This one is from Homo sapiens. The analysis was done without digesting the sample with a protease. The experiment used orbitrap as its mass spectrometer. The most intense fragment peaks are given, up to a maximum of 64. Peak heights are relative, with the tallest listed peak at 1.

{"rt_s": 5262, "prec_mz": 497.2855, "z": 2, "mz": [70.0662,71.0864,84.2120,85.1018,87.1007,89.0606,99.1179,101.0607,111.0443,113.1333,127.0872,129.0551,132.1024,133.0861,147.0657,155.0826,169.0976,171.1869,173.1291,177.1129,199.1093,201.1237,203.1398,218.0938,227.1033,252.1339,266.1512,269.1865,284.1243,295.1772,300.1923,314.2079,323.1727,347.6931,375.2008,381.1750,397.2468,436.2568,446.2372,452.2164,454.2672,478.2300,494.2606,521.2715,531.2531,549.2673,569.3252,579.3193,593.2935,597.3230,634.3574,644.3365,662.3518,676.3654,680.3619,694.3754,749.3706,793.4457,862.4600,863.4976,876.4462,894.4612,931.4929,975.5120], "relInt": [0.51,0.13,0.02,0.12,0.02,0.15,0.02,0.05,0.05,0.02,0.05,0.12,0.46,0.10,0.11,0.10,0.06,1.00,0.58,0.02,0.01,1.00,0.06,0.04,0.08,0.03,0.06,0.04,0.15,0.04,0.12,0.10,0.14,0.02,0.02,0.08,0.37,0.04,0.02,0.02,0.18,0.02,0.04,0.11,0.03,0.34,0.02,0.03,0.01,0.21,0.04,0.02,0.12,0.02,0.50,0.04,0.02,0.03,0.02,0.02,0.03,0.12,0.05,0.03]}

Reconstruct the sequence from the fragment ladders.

For the precursor at m/z 497.2855 in charge state 2+, the neutral mass is 992.556 Da.

y ladder as read from the C-terminus, with water plus a proton (19.018) as the base:
y1 132.1024: +113.0846 = L/I
y2 203.1398: +71.0374 = A
y3 300.1923: +97.0525 = P
y4 397.2468: +97.0545 = P
y5 454.2672: +57.0204 = G
y7 680.3619: +226.0947 = a gap that fits E + P (order open)
y8 793.4457: +113.0838 = L/I
The whole peptide (MH+) lies 200.12 above the last y ion, matching a gap that fits L/I + S, or T + V (order open)

The b ladder begins at 1.007 (a proton) and is read from the N-terminus:
b2 201.1237: +200.1164 = a gap that fits L/I + S, or T + V (order open)
b3 314.2079: +113.0842 = L/I
b(n) 597.3230: +283.1151 = a gap that fits P + W (order open)
b(n) 694.3754: +97.0524 = P
b(n) 862.4600: +168.0846 = a gap that fits A + P (order open)
Difference between MH+ less water and the last b ion: 113.09 = L/I

Result: {200.1164}L{226.0947}GPPAL, incomplete where a mass is shown. Any L could be I.

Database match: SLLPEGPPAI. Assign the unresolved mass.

SL accounts for the 200.1164 gap (calc. 200.116).
PE accounts for the 226.0947 gap (calc. 226.095).
The whole peptide comes to 992.554 Da, against 992.556 measured.

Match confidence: secure
Annotation: 132.1024 y1+, 203.1398 y2+, 300.1923 y3+, 397.2468 y4+, 454.2672 y5+, 680.3619 y7+, 793.4457 y8+, 201.1237 b2+, 314.2079 b3+, 597.3230 b6+, 694.3754 b7+, 862.4600 b9+, 662.3518 y7-H2O+, 579.3193 b6-H2O+, 676.3654 b7-H2O+, 173.1291 a2+, 127.0872 GP-CO internal, 155.0826 GP internal, 169.0976 PA internal, 199.1093 PE-CO internal, 227.1033 PE internal, 252.1339 GPP internal, 266.1512 PPA internal, 284.1243 PEG internal, 323.1727 GPPA internal, 381.1750 PEGP internal, 478.2300 PEGPP internal, 549.2673 PEGPPA internal, 70.0662 immonium P